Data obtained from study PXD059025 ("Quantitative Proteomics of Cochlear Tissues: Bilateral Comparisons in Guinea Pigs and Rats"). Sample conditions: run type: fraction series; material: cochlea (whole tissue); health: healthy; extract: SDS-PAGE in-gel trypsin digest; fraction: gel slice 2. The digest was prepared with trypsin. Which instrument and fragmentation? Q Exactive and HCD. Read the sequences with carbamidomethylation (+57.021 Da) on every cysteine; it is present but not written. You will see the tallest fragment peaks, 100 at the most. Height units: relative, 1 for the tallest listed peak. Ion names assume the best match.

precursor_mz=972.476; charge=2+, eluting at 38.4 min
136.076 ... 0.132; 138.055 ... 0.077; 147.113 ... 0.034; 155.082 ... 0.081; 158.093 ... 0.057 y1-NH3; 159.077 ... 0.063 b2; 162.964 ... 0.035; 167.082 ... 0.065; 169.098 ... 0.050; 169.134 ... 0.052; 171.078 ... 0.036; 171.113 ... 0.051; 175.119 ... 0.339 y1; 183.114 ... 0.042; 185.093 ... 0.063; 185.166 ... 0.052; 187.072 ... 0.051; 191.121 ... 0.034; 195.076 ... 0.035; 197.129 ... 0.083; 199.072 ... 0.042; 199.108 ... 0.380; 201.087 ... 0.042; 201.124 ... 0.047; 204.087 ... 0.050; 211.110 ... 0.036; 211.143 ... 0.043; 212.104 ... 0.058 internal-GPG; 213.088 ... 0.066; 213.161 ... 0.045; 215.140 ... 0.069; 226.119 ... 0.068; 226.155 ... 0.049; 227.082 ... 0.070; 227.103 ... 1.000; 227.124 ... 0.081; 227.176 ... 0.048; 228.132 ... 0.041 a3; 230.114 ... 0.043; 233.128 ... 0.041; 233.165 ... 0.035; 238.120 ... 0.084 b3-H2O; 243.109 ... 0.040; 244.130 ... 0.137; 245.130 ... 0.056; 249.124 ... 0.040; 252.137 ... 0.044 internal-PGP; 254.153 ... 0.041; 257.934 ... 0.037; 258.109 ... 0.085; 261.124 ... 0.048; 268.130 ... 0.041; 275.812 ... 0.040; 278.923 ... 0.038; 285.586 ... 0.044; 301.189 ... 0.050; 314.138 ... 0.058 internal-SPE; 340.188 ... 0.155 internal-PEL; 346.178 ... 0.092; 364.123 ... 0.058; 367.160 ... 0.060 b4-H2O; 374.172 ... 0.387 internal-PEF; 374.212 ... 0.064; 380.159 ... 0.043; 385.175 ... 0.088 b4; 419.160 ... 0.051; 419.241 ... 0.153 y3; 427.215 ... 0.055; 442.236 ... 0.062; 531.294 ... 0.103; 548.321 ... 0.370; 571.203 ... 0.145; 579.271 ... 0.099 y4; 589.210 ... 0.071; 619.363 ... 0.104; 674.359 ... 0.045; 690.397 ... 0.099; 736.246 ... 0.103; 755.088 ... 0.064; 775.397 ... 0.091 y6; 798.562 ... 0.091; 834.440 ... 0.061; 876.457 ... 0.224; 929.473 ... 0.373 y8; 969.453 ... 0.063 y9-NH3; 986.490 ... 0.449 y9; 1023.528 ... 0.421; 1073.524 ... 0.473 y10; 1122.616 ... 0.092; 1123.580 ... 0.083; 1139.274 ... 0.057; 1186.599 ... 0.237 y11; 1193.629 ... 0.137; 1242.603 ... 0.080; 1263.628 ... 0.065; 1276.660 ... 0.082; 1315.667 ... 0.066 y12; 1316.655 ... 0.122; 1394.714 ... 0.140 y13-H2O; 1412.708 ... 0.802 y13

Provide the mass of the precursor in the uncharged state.
1942.937 Da, found by subtracting 1.00728 from the m/z and multiplying the difference by 2.

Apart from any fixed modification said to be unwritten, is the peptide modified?
No modifications to list.

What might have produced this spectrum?
ASPEFPELSGPGPVCPFR
Confidence: secure

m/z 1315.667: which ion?
m/z 1315.667 is labelled y12, which refers to the last 12 residues (ELSGPGPVCPFR), charge 1+.

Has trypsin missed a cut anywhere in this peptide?
No, none.

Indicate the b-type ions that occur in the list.
b2 and b4.